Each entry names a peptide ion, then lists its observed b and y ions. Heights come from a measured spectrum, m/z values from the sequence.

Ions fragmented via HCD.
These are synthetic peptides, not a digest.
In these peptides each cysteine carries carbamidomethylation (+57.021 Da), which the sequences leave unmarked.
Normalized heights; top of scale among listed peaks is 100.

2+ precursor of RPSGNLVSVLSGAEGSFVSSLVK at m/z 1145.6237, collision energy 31
147.11 36 y1
246.18 55 y2
359.27 20 y3
446.30 34 y4
533.33 78 y5
619.85 21 b13++
632.40 19 y6
684.37 29 b14++
712.88 32 b15++
724.41 71 b7
756.39 21 b16++
811.44 16 b8
829.93 26 b17++
879.46 40 b18++
910.51 62 b9
923.52 30 y9
1023.59 100 b10
1110.63 36 b11
1180.62 26 y12
1267.65 27 y13
1367.73 65 b14
1424.75 20 b15
1658.85 17 b17
1757.92 31 b18

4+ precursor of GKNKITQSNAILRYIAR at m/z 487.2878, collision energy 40
175.12 100 y1
186.12 16 b2
246.16 5 y2
271.18 4 b5++
300.17 5 b3
339.71 3 y5++
359.24 3 y3
396.25 11 y6++
428.26 5 b4
452.79 10 y7++
488.31 19 y8++
522.30 10 y4
545.33 21 y9++
578.33 2 b11++
588.85 36 y10++
642.39 2 b6
652.88 12 y11++
703.40 27 y12++
759.94 10 y13++

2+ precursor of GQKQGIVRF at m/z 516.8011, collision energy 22
166.09 8 y1
186.09 30 b2
314.18 18 b3
322.19 16 y2
421.26 14 y3
424.26 100 y7++
434.26 36 b8++
442.24 29 b4
488.29 4 y8++
534.34 6 y4
591.36 66 y5
612.35 7 b6
711.41 10 b7
719.42 99 y6
847.51 42 y7

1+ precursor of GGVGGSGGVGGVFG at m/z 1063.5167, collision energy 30
214.12 31 b3
223.11 39 y2
271.14 36 b4
328.16 58 b5
415.19 86 b6
472.22 39 b7
529.24 86 b8
628.30 100 b9
649.33 42 y8
685.33 28 b10
736.36 11 y9
742.35 69 b11
841.42 86 b12
850.41 19 y11
949.47 11 y12
988.48 28 b13

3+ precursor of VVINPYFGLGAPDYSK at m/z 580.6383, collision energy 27
147.11 2 y1
199.14 26 b2
305.15 41 y5++
312.23 4 b3
340.67 4 y6++
397.21 9 y3
425.72 5 y8++
426.27 15 b4
512.24 3 y4
523.32 12 b5
609.29 66 y5
657.82 23 y12++
680.33 15 y6
686.39 22 b6
737.35 100 y7
771.39 2 y14++
833.46 6 b7
850.43 7 y8
890.48 53 b8
907.45 40 y9
1003.56 2 b9
1054.52 19 y10
1060.58 9 b10
1314.64 5 y12

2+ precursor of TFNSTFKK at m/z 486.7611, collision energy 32
147.11 13 y1
249.12 27 b2
275.21 14 y2
362.70 4 y6++
363.17 3 b3
422.28 9 y3
436.24 19 y7++
450.20 3 b4
523.32 9 y4
610.36 25 y5
724.40 100 y6
871.47 11 y7

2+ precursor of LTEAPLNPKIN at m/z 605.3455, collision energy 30
133.06 9 y1
215.14 52 b2
246.14 11 y2
344.18 23 b3
374.24 3 y3
398.24 42 y7++
415.22 19 b4
433.76 13 y8++
471.29 74 y4
512.27 3 b5
539.32 4 b10++
548.80 5 y10++
585.34 23 y5
698.42 9 y6
739.40 5 b7
795.47 100 y7
995.55 21 y9
1096.60 7 y10

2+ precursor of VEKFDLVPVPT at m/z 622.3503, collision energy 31
120.07 3 y1
217.12 100 y2
229.12 2 b2
413.24 3 y4
464.76 1 b8++
504.28 2 b4
619.31 2 b5
732.39 5 b6
831.46 15 b7
928.51 4 b8
1027.58 13 b9

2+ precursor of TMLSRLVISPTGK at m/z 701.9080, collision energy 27
147.11 1 y1
204.13 2 y2
402.23 4 y4
489.27 4 y5
602.35 1 y6
702.40 100 b6
801.47 1 b7
914.55 4 b8
1001.58 4 b9
1199.68 2 b11

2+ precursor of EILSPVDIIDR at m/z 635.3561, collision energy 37
175.12 46 y1
243.13 48 b2
290.15 6 y2
356.22 5 b3
403.23 10 y3
414.23 19 y7++
443.25 2 b4
457.75 2 y8++
516.31 50 y4
631.34 45 y5
730.41 20 y6
827.46 100 y7
914.49 57 y8
1027.58 40 y9

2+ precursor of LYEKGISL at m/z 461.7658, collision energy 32
132.10 100 y1
219.13 63 y2
277.15 22 b2
517.33 49 y5
534.29 6 b4
591.31 55 b5
646.38 82 y6
704.40 16 b6
791.43 16 b7
809.44 55 y7